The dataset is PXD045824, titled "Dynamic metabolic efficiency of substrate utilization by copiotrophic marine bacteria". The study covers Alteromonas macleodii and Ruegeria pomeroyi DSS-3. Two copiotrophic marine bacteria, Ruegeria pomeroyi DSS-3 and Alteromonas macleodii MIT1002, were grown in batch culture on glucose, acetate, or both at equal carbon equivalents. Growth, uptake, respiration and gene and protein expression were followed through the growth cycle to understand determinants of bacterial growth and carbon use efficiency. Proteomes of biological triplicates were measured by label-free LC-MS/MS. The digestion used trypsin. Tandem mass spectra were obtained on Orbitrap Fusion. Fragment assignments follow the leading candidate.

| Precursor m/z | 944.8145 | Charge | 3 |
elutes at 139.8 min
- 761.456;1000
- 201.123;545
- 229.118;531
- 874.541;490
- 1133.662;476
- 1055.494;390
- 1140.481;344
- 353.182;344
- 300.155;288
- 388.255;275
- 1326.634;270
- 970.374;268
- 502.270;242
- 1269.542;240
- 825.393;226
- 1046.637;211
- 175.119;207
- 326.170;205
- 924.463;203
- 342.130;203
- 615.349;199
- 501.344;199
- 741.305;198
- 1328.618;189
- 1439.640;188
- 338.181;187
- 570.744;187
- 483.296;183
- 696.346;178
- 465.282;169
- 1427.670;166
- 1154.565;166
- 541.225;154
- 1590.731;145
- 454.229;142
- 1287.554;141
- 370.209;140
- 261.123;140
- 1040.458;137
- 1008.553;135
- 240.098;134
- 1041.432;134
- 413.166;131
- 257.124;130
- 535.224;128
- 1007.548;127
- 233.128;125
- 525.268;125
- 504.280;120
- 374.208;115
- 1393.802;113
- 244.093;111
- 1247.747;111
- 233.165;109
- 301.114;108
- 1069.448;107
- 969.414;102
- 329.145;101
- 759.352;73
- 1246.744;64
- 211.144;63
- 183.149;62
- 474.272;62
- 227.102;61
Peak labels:
201.123	a2
229.118	b2
300.155	b3
301.114	int(AGGD)
329.145	int(AQE)
342.130	int(PED)
374.208	int(LPY)
388.255	y4
413.166	int(APED)
501.344	y5
502.270	int(PYLGA)
541.225	int(PEDAQ)
615.349	int(PYLGAI)
761.456	y7
874.541	y8
969.414	b9
1040.458	b10
1046.637	y10
1133.662	y11
1246.744	y12
1269.542	b13
1393.802	y13
1439.640	b15
Peptide call: DIAPEDAQEAGGDVAFLSTALPYLGAIK
Match confidence: 0.90
Mods: none | Formula: C127H198N30O43 | Theoretical neutral mass: 2831.4229 Da | Intensity explained: 48% | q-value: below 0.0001
Probably co-isolated: QQLLPLDQAYAYTGDVMVENMLYR [z=3] - y1 175.119, b2 257.124, y2 338.181, b3 370.209, b4 483.296, y5 696.346, y6 825.393, y7 924.463, b9 1007.548, y9 1154.565, y12 1427.670, y13 1590.731